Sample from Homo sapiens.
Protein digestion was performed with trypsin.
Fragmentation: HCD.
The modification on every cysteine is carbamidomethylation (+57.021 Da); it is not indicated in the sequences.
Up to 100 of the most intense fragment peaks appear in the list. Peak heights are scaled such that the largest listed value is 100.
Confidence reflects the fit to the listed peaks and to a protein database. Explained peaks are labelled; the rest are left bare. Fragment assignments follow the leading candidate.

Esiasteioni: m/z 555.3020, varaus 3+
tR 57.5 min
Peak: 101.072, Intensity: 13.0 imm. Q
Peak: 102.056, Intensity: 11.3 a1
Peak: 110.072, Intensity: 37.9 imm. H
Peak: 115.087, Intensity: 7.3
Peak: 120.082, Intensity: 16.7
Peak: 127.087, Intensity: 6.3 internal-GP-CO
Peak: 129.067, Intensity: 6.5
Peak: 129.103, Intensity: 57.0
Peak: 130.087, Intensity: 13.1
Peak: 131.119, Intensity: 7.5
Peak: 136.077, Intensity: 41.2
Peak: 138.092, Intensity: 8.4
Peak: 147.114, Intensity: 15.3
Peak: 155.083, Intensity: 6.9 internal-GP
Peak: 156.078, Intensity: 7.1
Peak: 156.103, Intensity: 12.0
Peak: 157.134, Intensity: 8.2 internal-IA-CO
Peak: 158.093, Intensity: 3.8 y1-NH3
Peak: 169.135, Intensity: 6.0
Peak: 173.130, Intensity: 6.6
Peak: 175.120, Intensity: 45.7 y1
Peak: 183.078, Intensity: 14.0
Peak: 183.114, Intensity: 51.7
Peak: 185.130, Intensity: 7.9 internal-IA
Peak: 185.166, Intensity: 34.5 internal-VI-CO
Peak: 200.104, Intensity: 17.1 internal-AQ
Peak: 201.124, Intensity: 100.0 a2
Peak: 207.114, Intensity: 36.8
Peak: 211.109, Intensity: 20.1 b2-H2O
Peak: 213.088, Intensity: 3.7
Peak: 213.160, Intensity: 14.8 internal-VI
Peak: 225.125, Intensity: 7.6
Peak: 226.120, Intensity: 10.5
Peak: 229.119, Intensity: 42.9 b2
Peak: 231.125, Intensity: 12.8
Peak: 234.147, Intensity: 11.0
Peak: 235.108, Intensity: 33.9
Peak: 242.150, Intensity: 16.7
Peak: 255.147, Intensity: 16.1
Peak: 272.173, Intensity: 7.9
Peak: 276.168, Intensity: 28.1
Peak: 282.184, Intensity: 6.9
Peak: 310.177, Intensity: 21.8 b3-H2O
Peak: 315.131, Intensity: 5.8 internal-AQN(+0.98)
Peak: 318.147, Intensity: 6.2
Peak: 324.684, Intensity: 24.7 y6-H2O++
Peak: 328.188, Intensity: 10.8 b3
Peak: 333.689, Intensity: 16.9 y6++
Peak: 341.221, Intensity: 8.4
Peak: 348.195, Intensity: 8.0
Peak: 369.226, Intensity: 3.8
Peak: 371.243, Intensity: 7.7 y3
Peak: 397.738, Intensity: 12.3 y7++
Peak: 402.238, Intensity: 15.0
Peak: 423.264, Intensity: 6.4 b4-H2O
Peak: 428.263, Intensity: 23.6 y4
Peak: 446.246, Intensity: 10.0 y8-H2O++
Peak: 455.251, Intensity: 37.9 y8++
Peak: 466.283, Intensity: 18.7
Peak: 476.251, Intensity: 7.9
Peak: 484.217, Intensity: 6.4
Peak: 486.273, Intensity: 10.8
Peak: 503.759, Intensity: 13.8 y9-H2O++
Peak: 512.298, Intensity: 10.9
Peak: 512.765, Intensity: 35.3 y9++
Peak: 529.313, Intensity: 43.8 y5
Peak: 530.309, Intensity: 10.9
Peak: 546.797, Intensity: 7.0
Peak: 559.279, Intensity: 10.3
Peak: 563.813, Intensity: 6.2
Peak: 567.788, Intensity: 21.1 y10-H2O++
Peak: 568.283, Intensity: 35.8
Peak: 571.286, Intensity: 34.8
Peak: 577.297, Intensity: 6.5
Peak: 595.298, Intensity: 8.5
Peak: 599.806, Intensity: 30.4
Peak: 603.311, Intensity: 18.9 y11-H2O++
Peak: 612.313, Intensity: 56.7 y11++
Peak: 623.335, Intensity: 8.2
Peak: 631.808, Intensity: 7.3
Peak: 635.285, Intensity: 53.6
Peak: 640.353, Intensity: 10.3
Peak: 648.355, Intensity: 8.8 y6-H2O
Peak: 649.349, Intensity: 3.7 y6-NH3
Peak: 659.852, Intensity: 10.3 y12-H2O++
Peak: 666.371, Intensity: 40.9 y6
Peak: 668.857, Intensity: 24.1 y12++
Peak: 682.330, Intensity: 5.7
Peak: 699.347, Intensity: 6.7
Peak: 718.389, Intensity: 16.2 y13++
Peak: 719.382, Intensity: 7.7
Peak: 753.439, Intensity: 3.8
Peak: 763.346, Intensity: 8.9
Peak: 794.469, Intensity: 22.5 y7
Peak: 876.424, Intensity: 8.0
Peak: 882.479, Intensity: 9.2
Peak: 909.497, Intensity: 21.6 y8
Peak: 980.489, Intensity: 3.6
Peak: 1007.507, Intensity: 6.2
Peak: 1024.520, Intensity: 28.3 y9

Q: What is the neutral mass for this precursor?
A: The calculation (m/z − 1.00728) × 3 returns 1662.884 Da.

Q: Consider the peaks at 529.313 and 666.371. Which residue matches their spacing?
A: Gap 137.058: histidine (H), residue mass 137.059.

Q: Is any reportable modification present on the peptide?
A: Yes - deamidation on N7.

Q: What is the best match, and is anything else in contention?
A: EVVIAQN(+0.98)DKHTGPVR - high, 98%

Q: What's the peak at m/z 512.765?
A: At m/z 512.765 the ion is y9++, which denotes the last 9 residues (NDKHTGPVR), charge 2+.